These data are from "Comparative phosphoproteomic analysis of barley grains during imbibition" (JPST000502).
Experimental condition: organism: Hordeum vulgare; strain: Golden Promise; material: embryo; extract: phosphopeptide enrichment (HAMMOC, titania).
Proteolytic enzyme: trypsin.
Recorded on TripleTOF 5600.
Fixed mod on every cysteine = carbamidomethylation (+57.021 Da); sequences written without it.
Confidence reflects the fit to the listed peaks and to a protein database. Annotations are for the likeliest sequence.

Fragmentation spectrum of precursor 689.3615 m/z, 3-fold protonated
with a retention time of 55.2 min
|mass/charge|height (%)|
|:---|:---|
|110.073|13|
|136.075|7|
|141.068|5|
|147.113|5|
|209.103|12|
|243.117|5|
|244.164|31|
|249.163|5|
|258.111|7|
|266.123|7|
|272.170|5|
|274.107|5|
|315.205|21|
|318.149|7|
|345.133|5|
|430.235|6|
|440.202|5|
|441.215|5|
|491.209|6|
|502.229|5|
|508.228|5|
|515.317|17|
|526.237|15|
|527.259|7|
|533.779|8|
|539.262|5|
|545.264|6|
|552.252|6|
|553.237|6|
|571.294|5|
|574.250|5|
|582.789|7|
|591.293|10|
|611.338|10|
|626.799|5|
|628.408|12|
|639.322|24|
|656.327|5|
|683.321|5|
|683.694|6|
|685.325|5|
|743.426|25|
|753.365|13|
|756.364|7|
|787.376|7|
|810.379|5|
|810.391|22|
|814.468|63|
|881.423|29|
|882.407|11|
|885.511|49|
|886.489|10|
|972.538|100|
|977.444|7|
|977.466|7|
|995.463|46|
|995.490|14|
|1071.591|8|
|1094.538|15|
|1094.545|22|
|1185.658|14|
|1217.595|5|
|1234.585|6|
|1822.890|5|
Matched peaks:
- 147.113: y1
- 244.164: y2
- 315.205: y3
- 515.317: y5
- 628.408: y6
- 743.426: y7
- 814.468: y8
- 885.511: y9
- 972.538: y10
- 1071.591: y11
- 1185.658: y12
- 209.103: b2
- 266.123: b3
- 526.237: b5
- 639.322: b6
- 753.365: b7
- 810.391: b8
- 881.423: b9
- 441.215: b9^2
- 995.463: b10
- 1094.538: b11
- 591.293: b12^2
- 626.799: b13^2
- 1822.890: b19
- 249.163: y5-H2O^2
- 508.228: b5-H2O
- 977.466: b10-H2O
- 539.262: b11-NH3^2
- 1234.585: b13-H2O
- 683.694: p-NH3^3
- 110.073: immonium H
- 136.075: immonium Y
Interpretation: AHGPYINGANVSAADLSLAPK (firm)
PTMs: none | Chemical formula: C91H144N26O29 | Precursor error: +1.7 ppm | Explained intensity: 73% | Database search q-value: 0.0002